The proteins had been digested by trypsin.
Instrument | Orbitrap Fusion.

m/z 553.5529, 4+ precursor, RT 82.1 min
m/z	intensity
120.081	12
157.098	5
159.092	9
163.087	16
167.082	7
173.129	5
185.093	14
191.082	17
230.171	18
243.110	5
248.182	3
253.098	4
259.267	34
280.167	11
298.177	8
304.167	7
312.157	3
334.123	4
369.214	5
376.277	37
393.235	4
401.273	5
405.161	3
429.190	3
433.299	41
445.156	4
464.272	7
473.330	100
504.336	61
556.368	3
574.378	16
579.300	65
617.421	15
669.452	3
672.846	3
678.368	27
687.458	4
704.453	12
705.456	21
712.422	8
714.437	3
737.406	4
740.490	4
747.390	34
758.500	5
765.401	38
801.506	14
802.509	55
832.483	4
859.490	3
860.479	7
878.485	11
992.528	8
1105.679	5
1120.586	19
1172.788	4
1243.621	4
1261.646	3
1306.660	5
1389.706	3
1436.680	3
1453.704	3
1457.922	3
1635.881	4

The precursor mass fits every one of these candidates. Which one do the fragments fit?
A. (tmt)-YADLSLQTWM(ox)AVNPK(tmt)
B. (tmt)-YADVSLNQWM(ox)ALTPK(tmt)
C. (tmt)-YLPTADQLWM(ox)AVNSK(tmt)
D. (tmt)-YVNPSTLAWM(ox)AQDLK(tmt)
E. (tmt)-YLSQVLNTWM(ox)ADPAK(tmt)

Which one? B, (tmt)-YADVSLNQWM(ox)ALTPK(tmt). Tally of matched b and y ions: 5 for A, 15 for B, 2 for C, 2 for D and 2 for E.

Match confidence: firm
Assignments: 159.092 imm W | 230.171 cleaved tag | 243.110 int(NQ) | 334.123 int(WM(ox)) | 376.277 y1 | 393.235 b1 | 405.161 int(WM(ox)A) | 429.190 int(NQW) | 464.272 b2 | 473.330 y2 | 556.368 y3-H2O | 574.378 y3 | 579.300 b3 | 669.452 y4-H2O | 678.368 b4 | 687.458 y4 | 737.406 a5 | 740.490 y5-H2O | 747.390 b5-H2O | 758.500 y5 | 765.401 b5 | 860.479 b6-H2O | 878.485 b6 | 992.528 b7 | 1120.586 b8 | 1306.660 b9 | 1389.706 b10-CH4SO | 1436.680 b10-NH3 | 1453.704 b10